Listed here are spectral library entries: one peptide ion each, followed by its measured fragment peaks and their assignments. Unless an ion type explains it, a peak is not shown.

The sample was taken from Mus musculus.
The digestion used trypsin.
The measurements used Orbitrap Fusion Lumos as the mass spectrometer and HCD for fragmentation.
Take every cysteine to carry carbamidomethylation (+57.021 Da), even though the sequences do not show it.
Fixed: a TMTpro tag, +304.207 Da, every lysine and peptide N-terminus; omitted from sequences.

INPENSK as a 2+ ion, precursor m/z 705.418
(305.215 680) (tag ion)
(390.304 560) (a(1))
(418.298 999) (b(1))
(451.320 368) (y(1))
(504.351 169) (a(2))
(532.342 916) (b(2))
(538.356 268) (y(2))
(652.396 378) (y(3))
(696.905 323) (prec-NH3^2)
(758.437 153) (b(4))
(781.447 137) (y(4))
(872.488 128) (b(5))
(878.493 986) (y(5))
(959.525 182) (b(6))
(975.517 104) (y(6)-NH3)
(992.536 733) (y(6))
How sure: very high, 99%

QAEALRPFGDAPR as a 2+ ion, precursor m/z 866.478
(112.087 49) (immonium R-NH3)
(175.119 240) (y(1))
(255.144 57) (y(2)-NH3)
(272.171 60) (y(2))
(305.214 60) (tag ion)
(343.209 999) (y(3))
(405.282 34) (a(1))
(433.273 96) (b(1))
(550.304 86) (y(10)^2)
(633.353 98) (b(3))
(695.377 201) (b(10)^2)
(704.388 61) (b(4))
(759.377 181) (y(7))
(817.466 56) (b(5))
(857.469 169) (prec-H2O^2)
(857.964 752) (prec-NH3^2)
(956.548 83) (b(6)-NH3)
(973.570 68) (b(6))
(1082.571 39) (y(10)-NH3)
(1389.745 831) (b(10))
(1460.787 37) (b(11))
How sure: very high, 99%

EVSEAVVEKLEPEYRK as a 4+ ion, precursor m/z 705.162
(305.215 415) (tag ion)
(385.746 698) (y(3)^2)
(434.257 291) (b(1))
(451.321 355) (y(1))
(498.794 999) (y(5)^2)
(533.328 178) (b(2))
(557.677 90) (y(8)^3)
(619.856 117) (y(7)^2)
(620.358 209) (b(3))
(633.709 96) (y(10)^3)
(690.415 108) (y(12)^3)
(700.911 112) (prec-NH3^4)
(749.402 333) (b(4))
(770.486 102) (y(3))
(790.465 226) (b(9)^2)
(795.462 110) (y(15)^3)
(820.438 448) (b(5))
(836.011 108) (y(8)^2)
(847.008 158) (b(10)^2)
(900.531 235) (y(9)^2)
(911.528 512) (b(11)^2)
(919.507 325) (b(6))
(950.065 274) (y(10)^2)
(979.559 177) (y(5)-NH3)
(996.584 288) (y(5))
(999.600 108) (y(11)^2)
(1000.099 162) (y(11)^2 13C)
(1018.574 132) (b(7))
(1024.577 159) (b(13)^2)
(1035.120 149) (y(12)^2)
(1125.624 125) (y(6))
(1143.152 174) (y(14)^2)
(1147.615 124) (b(8))
(1192.693 100) (y(15)^2)
(1238.713 100) (y(7))
How sure: very high, 99%

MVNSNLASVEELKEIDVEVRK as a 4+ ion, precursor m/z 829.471
(305.215 314) (tag ion)
(353.749 275) (y(3)^2)
(408.260 118) (a(1))
(436.254 387) (b(1))
(451.320 578) (y(1))
(467.804 999) (y(5)^2)
(525.318 106) (y(6)^2)
(535.325 213) (b(2))
(581.861 88) (y(7)^2)
(646.380 181) (y(8)^2)
(675.439 144) (internal-ELK)
(699.083 97) (y(12)^3)
(706.489 125) (y(3))
(732.100 133) (y(13)^3)
(833.412 97) (b(5)-NH3)
(862.531 239) (y(9)^2)
(919.074 162) (y(10)^2)
(934.602 344) (y(5))
(983.594 199) (y(11)^2)
(1048.120 131) (y(12)^2)
(1097.643 103) (y(13)^2)
(1104.573 145) (b(8)-NH3)
(1141.174 300) (y(14)^2)
(1162.707 119) (y(7))
(1176.686 189) (y(15)^2)
(1291.760 151) (y(8))
How sure: high, 90%